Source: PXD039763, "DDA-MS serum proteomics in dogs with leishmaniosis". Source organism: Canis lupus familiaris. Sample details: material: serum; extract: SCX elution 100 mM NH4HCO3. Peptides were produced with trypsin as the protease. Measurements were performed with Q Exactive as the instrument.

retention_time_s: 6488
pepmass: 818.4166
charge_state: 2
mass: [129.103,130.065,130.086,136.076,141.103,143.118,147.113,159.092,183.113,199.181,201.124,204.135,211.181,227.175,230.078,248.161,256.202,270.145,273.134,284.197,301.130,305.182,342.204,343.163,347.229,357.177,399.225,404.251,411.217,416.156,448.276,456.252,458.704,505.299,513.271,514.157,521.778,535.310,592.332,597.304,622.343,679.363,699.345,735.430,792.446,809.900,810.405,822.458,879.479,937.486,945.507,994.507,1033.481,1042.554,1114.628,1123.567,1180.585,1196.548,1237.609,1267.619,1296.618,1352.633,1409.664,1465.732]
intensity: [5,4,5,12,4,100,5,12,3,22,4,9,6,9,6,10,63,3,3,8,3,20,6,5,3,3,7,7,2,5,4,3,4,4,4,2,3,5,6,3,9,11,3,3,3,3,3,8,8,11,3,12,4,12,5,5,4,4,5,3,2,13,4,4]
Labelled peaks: 147.113: y1; 248.161: y2; 347.229: y3; 448.276: y4; 535.310: y5; 622.343: y6; 735.430: y7; 822.458: y8; 937.486: y9; 1123.567: y10; 1237.609: y11; 1352.633: y12; 1465.732: y13; 284.197: b2; 399.225: b3; 513.271: b4; 699.345: b5; 129.103: y1-H2O; 130.086: y1-NH3; 143.118: a1; 256.202: a2; 809.900: precursor-NH3++; 183.113: int(SL-H2O); 201.124: int(SL); 230.078: int(DN); 273.134: int(NW-CO); 301.130: int(NW); 343.163: int(LDN); 416.156: int(DNW); 159.092: immonium W; 810.405: precursor-NH3++ iso1
Peptide matches:
1. (cam)-LLDNWDSLSSTVTK	0.85
2. something else	0.15
Modifications: carbamidomethylation on the N-terminus
Elemental formula: C71H114N18O26
Theoretical neutral mass: 1634.8152 Da
Error: +2.1 ppm
Cleavages seen: 13 of 13
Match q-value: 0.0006
From protein: Apolipoprotein A-I (APOA1, P02648)
Position in protein: 69-82
Measured neutral mass: 1634.819 Da